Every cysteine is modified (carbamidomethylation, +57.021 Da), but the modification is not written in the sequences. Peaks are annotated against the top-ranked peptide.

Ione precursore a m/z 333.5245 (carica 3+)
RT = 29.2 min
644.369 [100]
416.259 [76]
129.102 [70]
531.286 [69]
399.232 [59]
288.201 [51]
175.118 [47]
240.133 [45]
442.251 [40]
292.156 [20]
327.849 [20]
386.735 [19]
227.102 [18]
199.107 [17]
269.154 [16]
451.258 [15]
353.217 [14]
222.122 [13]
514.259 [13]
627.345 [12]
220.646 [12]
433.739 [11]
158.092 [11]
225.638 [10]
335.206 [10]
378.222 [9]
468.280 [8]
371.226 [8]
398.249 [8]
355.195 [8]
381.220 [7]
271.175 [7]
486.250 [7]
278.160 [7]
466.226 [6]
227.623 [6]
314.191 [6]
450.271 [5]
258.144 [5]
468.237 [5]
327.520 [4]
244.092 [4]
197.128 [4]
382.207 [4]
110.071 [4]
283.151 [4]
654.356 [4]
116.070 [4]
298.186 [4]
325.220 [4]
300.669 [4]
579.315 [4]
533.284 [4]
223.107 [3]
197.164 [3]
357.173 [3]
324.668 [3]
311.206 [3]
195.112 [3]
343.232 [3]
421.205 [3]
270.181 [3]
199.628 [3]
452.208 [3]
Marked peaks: y1 = 175.118, y2 = 288.201, y3 = 416.259, y4 = 531.286, y5 = 644.369, y6(2+) = 386.735, y7(2+) = 451.258, b2 = 227.102, b3 = 355.195, b4 = 468.280, b5(2+) = 292.156, y1-NH3 = 158.092, y2-NH3 = 271.175, y3-H2O = 398.249, y3-NH3 = 399.232, y4-NH3 = 514.259, y5-NH3 = 627.345, y6-NH3(2+) = 378.222, y7-H2O(2+) = 442.251, b4-H2O = 450.271, b4-H2O(2+) = 225.638, b5-H2O(2+) = 283.151, a2 = 199.107, parent-H2O(3+) = 327.520, parent-NH3(3+) = 327.849, EK-H2O internal = 240.133, DQ internal = 244.092, EK internal = 258.144, EKL-H2O internal = 353.217, LDQ internal = 357.173, EKL internal = 371.226, EKLD internal = 486.250
Proposed sequence: PEKLDQIR, 99%
PTMs: none; Calculated monoisotopic mass: 997.5556 Da; Share of listed intensity explained: 76%; Backbone bonds with an ion: 7 of 7; Protein: T-complex protein 1 subunit alpha (TCP1, P17987); Protein's organism: Homo sapiens; Neutral mass: 997.552 Da; Order not shown by the fragments: none

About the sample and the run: The analysed material came from Homo sapiens. Ions fragmented via HCD.